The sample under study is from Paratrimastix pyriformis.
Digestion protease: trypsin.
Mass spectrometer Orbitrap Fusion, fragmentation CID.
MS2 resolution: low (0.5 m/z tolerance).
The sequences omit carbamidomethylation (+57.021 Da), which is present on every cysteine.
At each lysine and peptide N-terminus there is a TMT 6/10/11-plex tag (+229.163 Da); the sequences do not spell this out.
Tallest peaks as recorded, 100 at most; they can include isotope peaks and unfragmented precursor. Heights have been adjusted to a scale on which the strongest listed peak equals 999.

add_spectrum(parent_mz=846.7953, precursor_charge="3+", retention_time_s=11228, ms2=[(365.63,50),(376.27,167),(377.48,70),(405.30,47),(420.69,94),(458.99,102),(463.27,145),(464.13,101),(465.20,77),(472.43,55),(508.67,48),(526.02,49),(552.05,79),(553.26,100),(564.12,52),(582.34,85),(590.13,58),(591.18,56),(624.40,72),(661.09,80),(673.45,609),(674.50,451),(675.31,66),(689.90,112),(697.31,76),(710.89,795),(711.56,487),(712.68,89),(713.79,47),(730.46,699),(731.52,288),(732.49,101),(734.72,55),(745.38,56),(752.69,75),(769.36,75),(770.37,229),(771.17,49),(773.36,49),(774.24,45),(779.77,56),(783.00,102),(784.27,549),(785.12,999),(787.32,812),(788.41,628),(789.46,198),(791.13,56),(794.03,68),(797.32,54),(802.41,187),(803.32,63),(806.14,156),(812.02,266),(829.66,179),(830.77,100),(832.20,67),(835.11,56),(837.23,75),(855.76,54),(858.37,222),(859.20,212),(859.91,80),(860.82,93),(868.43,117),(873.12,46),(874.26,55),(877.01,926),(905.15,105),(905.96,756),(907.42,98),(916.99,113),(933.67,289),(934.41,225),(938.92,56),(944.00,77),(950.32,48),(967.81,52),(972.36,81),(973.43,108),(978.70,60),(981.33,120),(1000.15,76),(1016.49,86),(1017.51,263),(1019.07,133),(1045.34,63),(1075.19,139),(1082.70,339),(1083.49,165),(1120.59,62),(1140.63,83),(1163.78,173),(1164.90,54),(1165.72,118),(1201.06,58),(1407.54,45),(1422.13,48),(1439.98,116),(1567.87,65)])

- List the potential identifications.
  * NDMVLDVFQEFIAGGPISK (99%)

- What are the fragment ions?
  y6 at 787.32 | b10²⁺ at 710.89 | y5 at 730.46 | y4 at 673.45 | b11²⁺ at 784.27 | b15²⁺ at 933.67 | y5 isotope at 731.52 | y6-NH3 at 770.37 | y7 at 858.37 | b5 at 802.41 | y1 at 376.27 | y2 at 463.27 | b14²⁺ at 905.15 | b7 at 1016.49 | b8²⁺ at 582.34 | y14-H2O²⁺ at 859.91 | y10²⁺ at 624.40 | b11 at 1567.87 | b5 isotope at 803.32 | b3 at 590.13

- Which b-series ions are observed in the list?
  b3, b5, b7, b8, b10, b11, b14 and b15.